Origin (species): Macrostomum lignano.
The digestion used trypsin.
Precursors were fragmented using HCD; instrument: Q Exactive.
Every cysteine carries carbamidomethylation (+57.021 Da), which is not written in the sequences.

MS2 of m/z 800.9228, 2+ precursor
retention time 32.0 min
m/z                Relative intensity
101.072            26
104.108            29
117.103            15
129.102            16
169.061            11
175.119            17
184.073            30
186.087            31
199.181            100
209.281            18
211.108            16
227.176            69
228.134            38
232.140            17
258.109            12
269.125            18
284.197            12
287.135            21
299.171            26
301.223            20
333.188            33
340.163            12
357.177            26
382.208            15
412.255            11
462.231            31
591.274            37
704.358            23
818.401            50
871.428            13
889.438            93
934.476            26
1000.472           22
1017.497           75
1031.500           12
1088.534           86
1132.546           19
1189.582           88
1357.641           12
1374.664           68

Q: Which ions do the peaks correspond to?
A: {"immonium Q": 101.072, "y1": 175.119, "int. GQ": 186.087, "a2": 199.181, "b2": 227.176, "int. NL": 228.134, "y2": 232.140, "int. GQT-H2O": 269.125, "b3": 284.197, "int. GQT": 287.135, "int. LGQ": 299.171, "y3": 333.188, "int. NLE": 357.177, "b4": 412.255, "y4": 462.231, "y5": 591.274, "y6": 704.358, "y7": 818.401, "y8-H2O": 871.428, "y8": 889.438, "y9-NH3": 1000.472, "y9": 1017.497, "y10": 1088.534, "y11": 1189.582, "y13-NH3": 1357.641, "y13": 1374.664}

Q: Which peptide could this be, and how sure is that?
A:
* ILGQTAQANLEETGR (99%)